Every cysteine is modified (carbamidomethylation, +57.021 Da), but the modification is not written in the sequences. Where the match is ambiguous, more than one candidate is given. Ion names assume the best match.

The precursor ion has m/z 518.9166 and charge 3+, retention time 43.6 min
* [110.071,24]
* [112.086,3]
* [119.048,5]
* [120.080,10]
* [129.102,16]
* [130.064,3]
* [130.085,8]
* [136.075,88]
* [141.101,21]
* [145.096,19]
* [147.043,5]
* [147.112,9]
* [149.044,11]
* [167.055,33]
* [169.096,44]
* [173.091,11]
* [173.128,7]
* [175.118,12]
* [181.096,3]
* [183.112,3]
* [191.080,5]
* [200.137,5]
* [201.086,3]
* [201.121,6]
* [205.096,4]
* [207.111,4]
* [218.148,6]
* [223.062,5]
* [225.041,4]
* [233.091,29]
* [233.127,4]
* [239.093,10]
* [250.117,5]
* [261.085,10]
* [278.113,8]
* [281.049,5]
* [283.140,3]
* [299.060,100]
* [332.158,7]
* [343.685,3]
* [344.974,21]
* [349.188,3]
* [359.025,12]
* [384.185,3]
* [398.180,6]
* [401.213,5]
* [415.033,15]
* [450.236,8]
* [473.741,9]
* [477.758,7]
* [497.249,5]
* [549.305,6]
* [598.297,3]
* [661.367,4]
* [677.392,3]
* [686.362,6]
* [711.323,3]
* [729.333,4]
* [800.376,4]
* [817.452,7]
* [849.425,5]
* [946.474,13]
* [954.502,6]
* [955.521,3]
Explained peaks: 110.071 Imm-H, 129.102 y1-H2O, 130.085 y1-NH3, 136.075 Imm-Y, 147.112 y1, 200.137 y2-H2O, 201.121 y2-NH3, 218.148 y2, 250.117 a2, 261.085 b2-NH3, 278.113 b2, 283.140 internal-NPA, 332.158 internal-PAY, 343.685 y6^2, 349.188 y3, 398.180 internal-PYH, 450.236 y4, 473.741 y8^2, 497.249 internal-PYHV, 549.305 y5, 598.297 internal-PYHVT, 686.362 y6, 729.333 internal-PAYPYH, 849.425 y7, 946.474 y8
Best hit: YNPAYPYHVTMAK
Chance of being right: 99%
Mods: none
Chemical formula: C73H103N17O19S
Theoretical neutral mass: 1553.7337 Da
Mass error: -3.7 ppm
Matched intensity: 37%
Cleavages seen: 9 of 12
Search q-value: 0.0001
Neutral mass: 1553.728 Da
Residues the ladder does not order: Y1-N2, P3-Y5

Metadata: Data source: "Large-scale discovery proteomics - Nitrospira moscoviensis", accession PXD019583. The sample comes from Nitrospira moscoviensis. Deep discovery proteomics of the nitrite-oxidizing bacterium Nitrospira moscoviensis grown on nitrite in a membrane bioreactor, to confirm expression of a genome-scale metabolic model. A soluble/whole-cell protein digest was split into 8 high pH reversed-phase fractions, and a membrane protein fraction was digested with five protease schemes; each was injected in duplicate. The sample: run type: fraction series; strain: M-1; genome: NZ_CP011801.1; material: cells; medium: NOB mineral salts medium with nitrite; setting: membrane bioreactor, steady state; extract: soluble protein fraction, high pH reversed-phase fractionated; fraction: high pH fraction 4. Enzyme: trypsin. Acquisition instrument: Q Exactive.